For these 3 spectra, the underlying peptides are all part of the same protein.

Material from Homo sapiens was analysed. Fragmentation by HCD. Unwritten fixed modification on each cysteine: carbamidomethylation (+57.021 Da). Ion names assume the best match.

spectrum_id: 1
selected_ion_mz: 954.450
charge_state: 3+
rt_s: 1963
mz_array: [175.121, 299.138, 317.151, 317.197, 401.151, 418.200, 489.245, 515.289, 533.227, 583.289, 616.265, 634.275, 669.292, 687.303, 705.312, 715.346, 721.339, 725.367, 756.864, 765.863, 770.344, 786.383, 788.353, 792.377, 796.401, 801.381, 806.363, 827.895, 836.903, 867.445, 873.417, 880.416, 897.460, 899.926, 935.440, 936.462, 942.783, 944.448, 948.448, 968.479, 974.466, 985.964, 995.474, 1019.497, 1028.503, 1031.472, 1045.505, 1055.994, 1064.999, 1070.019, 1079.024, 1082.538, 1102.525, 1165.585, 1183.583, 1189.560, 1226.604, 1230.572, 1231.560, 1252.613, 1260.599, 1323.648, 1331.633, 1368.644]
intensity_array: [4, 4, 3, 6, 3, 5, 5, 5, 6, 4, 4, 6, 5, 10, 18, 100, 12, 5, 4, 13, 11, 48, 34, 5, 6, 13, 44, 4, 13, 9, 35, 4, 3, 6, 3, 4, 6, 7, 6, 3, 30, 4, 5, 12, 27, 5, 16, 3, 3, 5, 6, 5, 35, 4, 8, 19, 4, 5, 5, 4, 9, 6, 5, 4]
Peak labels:
y1 +R: 175.121
y3 +AA: 317.197
y5 +GD: 489.245
y7 +PE: 715.346
y8 +A: 786.383
y9 +S: 873.417
y10 +T: 974.466
y11 +A: 1045.505
y12 +G: 1102.525
y13 +S: 1189.560
y14 +A: 1260.599
y15 +A: 1331.633
y25²⁺: 1028.503
y26²⁺ +T: 1079.024
b4: 317.151
b5 +T: 418.200
b6 +D: 533.227
b7 +T: 634.275
b8 +A: 705.312
b9 +T: 806.363
b12 +PGA: 1031.472
y25-H2O²⁺: 1019.497
y26-H2O²⁺: 1070.019
b4-H2O: 299.138
b7-H2O: 616.265
b8-H2O: 687.303
b9-H2O: 788.353
p-H2O³⁺: 948.448
Call: SASATDTATPGAAGGATAAAASGATSAPEGDAAR (confident, 99%)

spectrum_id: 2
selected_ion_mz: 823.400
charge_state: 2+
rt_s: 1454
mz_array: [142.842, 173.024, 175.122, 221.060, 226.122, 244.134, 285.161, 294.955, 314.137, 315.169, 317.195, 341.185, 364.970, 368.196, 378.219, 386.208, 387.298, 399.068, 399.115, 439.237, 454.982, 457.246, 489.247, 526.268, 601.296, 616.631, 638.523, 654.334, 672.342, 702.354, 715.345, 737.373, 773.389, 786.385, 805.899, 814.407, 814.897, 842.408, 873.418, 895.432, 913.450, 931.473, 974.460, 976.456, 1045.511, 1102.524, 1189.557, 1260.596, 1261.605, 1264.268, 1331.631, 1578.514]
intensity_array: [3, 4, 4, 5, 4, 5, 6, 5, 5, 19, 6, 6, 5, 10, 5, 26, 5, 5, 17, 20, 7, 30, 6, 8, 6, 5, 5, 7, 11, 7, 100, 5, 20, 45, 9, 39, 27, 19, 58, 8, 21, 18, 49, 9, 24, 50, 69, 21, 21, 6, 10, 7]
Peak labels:
y1 +R: 175.122
y3 +AA: 317.195
y5 +GD: 489.247
y7 +PE: 715.345
y8 +A: 786.385
y9 +S: 873.418
y10 +T: 974.460
y11 +A: 1045.511
y12 +G: 1102.524
y13 +S: 1189.557
y14 +A: 1260.596
y15 +A: 1331.631
b3 +ATA: 244.134
b4 +A: 315.169
b5 +A: 386.208
b6 +A: 457.246
b8 +SG: 601.296
b9 +A: 672.342
b10 +T: 773.389
b3-H2O: 226.122
b5-H2O: 368.196
b6-H2O: 439.237
b7-H2O: 526.268
b9-H2O: 654.334
b11-H2O: 842.408
b12-H2O: 913.450
p-H2O²⁺: 814.407
p-NH3²⁺: 814.897
int AAAA: 285.161
y14 13C: 1261.605
Call: ATAAAASGATSAPEGDAAR (confident, 99%)

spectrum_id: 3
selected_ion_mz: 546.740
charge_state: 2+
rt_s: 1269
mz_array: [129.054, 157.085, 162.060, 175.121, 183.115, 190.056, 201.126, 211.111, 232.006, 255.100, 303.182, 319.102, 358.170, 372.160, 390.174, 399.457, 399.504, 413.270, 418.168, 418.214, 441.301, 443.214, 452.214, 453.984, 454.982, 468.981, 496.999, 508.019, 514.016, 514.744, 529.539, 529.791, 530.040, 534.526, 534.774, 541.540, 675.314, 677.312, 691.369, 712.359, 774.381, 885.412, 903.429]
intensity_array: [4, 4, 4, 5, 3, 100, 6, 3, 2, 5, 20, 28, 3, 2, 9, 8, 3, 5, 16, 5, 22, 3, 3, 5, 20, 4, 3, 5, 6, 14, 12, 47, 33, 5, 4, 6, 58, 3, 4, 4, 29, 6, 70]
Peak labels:
y1 +R: 175.121
y2 +Q: 303.182
y3 +D: 418.214
y5 +EQ: 675.314
y6 +V: 774.381
y7 +E: 903.429
y7²⁺: 452.214
b1 +[+42.0106]-M[+15.9949]: 190.056
b2 +E: 319.102
b3 +V: 418.168
y7-H2O: 885.412
y7-H2O²⁺: 443.214
b2-CH4SO: 255.100
a1: 162.060
a3: 390.174
p-CH4SO²⁺: 514.744
Call: [+42.0106]-M[+15.9949]EVEQDQR (confident, 98%)

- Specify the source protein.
  CaM kinase-like vesicle-associated protein (CAMKV, Q8NCB2).

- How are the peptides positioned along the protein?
  MEVEQDQR (267-274), SASATDTATPGAAGGATAAAASGATSAPEGDAAR (339-372), ATAAAASGATSAPEGDAAR (354-372).

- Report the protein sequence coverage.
  8%, that is 42 of 501 residues.